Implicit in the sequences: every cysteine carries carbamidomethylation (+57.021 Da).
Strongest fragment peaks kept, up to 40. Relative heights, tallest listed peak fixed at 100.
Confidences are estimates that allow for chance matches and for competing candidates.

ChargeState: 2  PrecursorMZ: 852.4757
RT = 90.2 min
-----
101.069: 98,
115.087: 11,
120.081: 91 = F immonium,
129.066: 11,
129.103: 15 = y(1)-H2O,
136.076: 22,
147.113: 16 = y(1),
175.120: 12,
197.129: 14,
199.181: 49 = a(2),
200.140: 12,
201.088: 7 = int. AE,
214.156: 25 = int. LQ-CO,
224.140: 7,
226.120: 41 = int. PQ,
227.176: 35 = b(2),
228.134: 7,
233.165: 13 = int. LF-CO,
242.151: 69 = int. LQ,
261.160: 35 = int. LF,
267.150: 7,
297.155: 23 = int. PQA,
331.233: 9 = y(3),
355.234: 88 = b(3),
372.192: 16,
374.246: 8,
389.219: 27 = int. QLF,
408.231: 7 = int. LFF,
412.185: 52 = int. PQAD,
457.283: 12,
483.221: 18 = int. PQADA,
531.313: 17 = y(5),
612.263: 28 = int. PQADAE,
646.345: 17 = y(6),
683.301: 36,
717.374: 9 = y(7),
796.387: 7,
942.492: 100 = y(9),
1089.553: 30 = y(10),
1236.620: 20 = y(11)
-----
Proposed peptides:
* ILQLFFPQADAEAIK | 99%
Backbone bonds with an ion: 10 of 14; Measured neutral mass: 1702.937 Da; Order taken from the database: P7-Q8, A11-E12, A13-I14

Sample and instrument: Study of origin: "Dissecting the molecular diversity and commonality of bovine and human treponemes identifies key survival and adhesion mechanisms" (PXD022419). Experimental condition: organism: Treponema sp. T19; material: cell pellet. Protein digestion was performed with trypsin. Spectra were acquired on Q Exactive.